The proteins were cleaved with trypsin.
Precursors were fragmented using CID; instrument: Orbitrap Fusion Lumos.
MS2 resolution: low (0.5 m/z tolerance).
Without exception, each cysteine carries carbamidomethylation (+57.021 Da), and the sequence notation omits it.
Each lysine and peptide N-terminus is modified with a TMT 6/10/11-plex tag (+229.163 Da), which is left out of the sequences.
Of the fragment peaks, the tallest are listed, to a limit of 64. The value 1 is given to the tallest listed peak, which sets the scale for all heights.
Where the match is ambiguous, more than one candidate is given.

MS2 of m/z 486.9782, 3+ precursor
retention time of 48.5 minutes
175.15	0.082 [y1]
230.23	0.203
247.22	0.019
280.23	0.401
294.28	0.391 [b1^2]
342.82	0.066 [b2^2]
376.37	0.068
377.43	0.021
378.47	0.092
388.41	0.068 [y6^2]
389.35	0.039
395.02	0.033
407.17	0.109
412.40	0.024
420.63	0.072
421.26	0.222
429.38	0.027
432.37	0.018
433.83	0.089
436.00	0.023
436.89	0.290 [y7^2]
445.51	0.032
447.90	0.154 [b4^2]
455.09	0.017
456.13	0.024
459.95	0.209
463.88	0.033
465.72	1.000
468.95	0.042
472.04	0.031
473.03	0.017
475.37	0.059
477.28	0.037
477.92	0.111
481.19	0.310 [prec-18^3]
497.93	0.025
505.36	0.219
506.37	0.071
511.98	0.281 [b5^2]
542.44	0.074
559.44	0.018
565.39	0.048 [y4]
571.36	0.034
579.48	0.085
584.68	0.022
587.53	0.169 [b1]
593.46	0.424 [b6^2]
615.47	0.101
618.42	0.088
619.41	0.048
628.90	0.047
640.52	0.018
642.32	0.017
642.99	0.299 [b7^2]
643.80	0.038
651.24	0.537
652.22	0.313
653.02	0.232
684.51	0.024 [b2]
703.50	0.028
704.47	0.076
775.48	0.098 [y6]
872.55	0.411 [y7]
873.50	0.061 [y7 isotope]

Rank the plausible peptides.
KPPIQYVR (near certain)